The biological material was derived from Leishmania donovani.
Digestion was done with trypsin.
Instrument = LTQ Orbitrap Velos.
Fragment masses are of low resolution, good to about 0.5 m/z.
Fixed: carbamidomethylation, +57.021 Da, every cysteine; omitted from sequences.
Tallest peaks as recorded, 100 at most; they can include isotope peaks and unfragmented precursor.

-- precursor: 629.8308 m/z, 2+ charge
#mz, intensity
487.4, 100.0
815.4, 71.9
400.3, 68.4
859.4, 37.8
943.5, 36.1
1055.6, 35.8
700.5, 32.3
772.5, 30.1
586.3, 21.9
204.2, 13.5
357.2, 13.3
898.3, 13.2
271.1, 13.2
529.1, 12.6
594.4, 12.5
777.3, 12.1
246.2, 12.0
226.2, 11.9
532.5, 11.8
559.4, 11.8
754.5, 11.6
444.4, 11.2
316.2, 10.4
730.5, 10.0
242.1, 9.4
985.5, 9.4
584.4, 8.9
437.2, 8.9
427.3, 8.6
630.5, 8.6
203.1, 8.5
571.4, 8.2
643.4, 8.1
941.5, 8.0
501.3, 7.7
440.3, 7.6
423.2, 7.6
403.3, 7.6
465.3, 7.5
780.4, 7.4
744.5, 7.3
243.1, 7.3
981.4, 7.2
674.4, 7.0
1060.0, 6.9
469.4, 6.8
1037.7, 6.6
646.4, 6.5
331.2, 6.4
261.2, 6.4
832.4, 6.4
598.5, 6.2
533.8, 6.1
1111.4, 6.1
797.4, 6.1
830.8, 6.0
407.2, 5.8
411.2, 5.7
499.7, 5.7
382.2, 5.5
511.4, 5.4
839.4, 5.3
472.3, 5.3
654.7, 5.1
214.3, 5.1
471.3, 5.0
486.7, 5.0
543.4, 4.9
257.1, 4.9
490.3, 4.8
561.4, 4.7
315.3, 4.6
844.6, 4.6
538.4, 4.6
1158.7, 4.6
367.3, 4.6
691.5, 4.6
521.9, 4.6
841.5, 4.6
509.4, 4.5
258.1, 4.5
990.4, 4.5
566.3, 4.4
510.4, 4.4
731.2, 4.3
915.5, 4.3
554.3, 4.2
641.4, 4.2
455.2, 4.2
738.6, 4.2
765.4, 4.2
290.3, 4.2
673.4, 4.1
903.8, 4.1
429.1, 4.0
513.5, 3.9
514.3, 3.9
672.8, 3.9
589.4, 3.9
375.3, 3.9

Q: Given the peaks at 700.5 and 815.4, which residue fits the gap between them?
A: Measured gap 114.9 versus residue mass 115.0: a match to aspartate (D).

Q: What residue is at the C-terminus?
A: Lysine, written K.

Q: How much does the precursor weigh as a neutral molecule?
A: Take the m/z, subtract 1.00728, multiply what remains by 2, and you get 1257.647 Da.

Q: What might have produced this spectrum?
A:
#1 AMLQDGGVSPVGK | 99%

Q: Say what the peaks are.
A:
203.1 → b2
204.2 → y2
316.2 → b3
400.3 → y4
427.3 → b4-NH3
444.4 → b4
469.4 → y5-H2O
487.4 → y5
529.1 → y11++
559.4 → b5
586.3 → y6
594.4 → y12++
643.4 → y7
673.4 → b7
700.5 → y8
772.5 → b8
797.4 → y9-H2O
815.4 → y9
841.5 → b9-H2O
859.4 → b9
943.5 → y10
1037.7 → b11-H2O
1055.6 → b11

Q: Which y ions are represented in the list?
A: y2, y4, y5, y6, y7, y8, y9, y10, y11 and y12.

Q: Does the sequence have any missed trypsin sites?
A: The peptide contains none.

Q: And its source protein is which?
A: fumarate reductase (NADH) (LdCL_350016700, A0A3Q8IJ78), residues 28 to 40 (not unique: other genes encoding it, 2).

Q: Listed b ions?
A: b2, b3, b4, b5, b7, b8, b9 and b11.